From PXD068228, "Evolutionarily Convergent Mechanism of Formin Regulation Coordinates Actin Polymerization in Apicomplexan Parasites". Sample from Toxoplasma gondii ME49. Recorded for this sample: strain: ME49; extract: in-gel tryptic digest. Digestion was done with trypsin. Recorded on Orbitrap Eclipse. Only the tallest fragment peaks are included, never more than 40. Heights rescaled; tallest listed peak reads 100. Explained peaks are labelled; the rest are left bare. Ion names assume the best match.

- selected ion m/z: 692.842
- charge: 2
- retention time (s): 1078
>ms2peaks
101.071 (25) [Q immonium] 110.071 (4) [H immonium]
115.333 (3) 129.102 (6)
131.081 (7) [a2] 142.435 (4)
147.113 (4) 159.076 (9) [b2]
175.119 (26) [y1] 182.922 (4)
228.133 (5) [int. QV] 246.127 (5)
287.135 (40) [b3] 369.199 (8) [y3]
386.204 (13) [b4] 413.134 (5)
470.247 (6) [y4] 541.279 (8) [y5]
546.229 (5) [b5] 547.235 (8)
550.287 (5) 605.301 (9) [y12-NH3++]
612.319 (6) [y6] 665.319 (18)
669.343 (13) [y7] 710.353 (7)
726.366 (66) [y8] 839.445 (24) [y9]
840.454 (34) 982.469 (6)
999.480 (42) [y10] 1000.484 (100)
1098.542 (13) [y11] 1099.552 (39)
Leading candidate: SAQVC(+57.02)IGGAATGHR (99%)
Molecular formula: C55H93N21O19S
Calculated mass: 1383.6677 Da
Cleavages seen: 11 of 13
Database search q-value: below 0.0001
Protein match: GYF domain-containing protein (TGME49_298610, A0A125YK80)
Protein positions: 1669-1682
Organism: Toxoplasma gondii
Observed mass: 1383.669 Da
Order not shown by the fragments: S1-A2, G12-H13